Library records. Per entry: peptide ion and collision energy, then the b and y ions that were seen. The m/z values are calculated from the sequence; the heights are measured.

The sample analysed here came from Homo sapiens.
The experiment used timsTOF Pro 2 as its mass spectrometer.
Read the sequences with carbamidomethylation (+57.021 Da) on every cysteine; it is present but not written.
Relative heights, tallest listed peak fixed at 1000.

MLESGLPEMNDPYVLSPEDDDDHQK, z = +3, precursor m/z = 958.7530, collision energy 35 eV
374.17 : 557 b3
461.21 : 676 b4
593.24 : 642 y10(2+)
631.31 : 841 b6
649.78 : 716 y11(2+)
699.31 : 460 y12(2+)
728.36 : 369 b7
757.31 : 443 y6
829.37 : 807 y14(2+)
1001.38 : 256 y8
1009.43 : 608 y17(2+)
1098.43 : 381 y9
1102.49 : 352 b10
1122.47 : 1000 y19(2+)
1179.02 : 284 y20(2+)
1185.47 : 335 y10
1207.53 : 881 y21(2+)
1251.04 : 602 y22(2+)
1298.55 : 460 y11
1300.54 : 438 b23(2+)
1315.56 : 511 y23(2+)

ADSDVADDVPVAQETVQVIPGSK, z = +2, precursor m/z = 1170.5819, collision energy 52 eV
291.17 : 216 y3
388.22 : 523 y4
389.13 : 160 b4
488.20 : 471 b5
501.30 : 1000 y5
559.24 : 396 b6
600.37 : 346 y6
674.26 : 177 b7
728.43 : 435 y7
789.29 : 595 b8
827.50 : 480 y8
888.36 : 461 b9
928.55 : 141 y9
985.41 : 297 b10
1057.59 : 294 y10
1084.48 : 467 b11
1185.65 : 144 y11
1256.68 : 173 y12
1355.75 : 353 y13
1452.81 : 180 y14

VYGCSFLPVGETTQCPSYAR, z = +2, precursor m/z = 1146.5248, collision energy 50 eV
246.16 : 1000 y2
480.19 : 745 b4
593.30 : 993 y5
714.29 : 482 b6
753.33 : 411 y6
827.38 : 716 b7
881.39 : 475 y7
982.44 : 553 y8
1023.50 : 603 b9
1080.52 : 532 b10
1465.67 : 326 y13

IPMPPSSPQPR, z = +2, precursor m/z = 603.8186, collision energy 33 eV
439.24 : 802 b4
497.28 : 471 y4
671.35 : 388 y6
710.35 : 545 b7
768.40 : 595 y7
807.41 : 587 b8
865.45 : 1000 y8
996.49 : 149 y9
1093.55 : 579 y10

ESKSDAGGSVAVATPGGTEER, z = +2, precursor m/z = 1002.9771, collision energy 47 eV
534.25 : 1000 y4
917.43 : 617 y9
918.42 : 400 b10
989.45 : 242 b11
1016.50 : 608 y10
1087.54 : 592 y11
1088.52 : 683 b12

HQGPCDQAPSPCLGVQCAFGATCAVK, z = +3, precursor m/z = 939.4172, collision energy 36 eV
542.75 : 462 y10(2+)
578.30 : 363 y5
606.78 : 650 y11(2+)
706.36 : 139 y7
724.81 : 336 b13(2+)
741.37 : 498 y14(2+)
753.32 : 574 b14(2+)
853.42 : 1000 y8
869.91 : 386 y16(2+)
894.35 : 202 b8
1078.44 : 372 b10
1084.49 : 188 y10
1119.98 : 825 b21(2+)
1199.03 : 542 y22(2+)
1212.55 : 368 y11
1505.63 : 184 b14

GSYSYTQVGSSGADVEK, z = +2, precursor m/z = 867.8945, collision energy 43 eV
375.22 : 560 y3
561.29 : 806 y5
659.27 : 164 b6
705.34 : 776 y7
792.37 : 694 y8
849.39 : 1000 y9
886.39 : 321 b8
948.46 : 269 y10
1076.52 : 500 y11
1177.57 : 620 y12
1340.63 : 351 y13

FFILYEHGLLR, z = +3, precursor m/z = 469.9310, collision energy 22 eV
295.14 : 385 b2
298.19 : 512 y5(2+)
408.23 : 437 b3
444.24 : 251 y7(2+)
458.31 : 273 y4
500.78 : 381 y8(2+)
504.25 : 259 b8(2+)
521.31 : 306 b4
557.32 : 1000 y9(2+)
595.37 : 308 y5
630.86 : 375 y10(2+)
724.41 : 241 y6
887.47 : 336 y7
1000.56 : 142 y8

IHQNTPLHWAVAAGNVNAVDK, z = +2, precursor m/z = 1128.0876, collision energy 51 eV
361.21 : 812 y3
379.21 : 1000 b3
816.42 : 570 y8
887.46 : 539 y9
1057.56 : 562 y11
1127.57 : 461 b9
1128.60 : 570 y12